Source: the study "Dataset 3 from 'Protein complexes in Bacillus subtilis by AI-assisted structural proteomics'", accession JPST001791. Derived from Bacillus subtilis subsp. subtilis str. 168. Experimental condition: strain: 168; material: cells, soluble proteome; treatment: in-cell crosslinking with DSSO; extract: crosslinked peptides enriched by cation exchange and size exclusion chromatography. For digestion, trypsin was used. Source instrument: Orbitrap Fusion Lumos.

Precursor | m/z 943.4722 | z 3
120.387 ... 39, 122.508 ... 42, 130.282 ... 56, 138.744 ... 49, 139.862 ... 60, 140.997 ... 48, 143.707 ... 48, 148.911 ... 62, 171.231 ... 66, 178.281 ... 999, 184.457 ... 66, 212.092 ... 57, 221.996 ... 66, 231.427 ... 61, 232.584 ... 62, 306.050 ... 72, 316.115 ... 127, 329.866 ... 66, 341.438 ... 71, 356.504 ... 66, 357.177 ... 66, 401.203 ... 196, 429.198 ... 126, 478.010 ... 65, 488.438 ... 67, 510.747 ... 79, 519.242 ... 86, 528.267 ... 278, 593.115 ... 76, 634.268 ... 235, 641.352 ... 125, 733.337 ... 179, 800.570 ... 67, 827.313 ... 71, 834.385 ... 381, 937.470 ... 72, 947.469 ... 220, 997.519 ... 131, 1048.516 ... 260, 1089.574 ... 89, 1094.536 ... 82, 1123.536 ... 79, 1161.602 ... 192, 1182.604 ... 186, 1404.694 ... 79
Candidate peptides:
  EADIVIEQVNAIENELTITVDEENK (98%)
PTMs: none | Precursor mass error: -1.0 ppm | Backbone bonds with an ion: 14 of 24 | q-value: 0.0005 | Organism: Bacillus subtilis | Residues the ladder does not order: E1-D3, E7-V9, N10-A11, I12-E13, N14-E15, E22-K25
Assigned peaks: b3 (316.115) | int. EQV (357.177) | a4 (401.203) | b4 (429.198) | y4 (519.242) | b5 (528.267) | y5 (634.268) | b6 (641.352) | y6 (733.337) | y7 (834.385) | p-H2O³⁺ (937.470) | y8 (947.469) | b9 (997.519) | y9 (1048.516) | y19²⁺ (1094.536) | y10 (1161.602) | b11 (1182.604) | y12 (1404.694)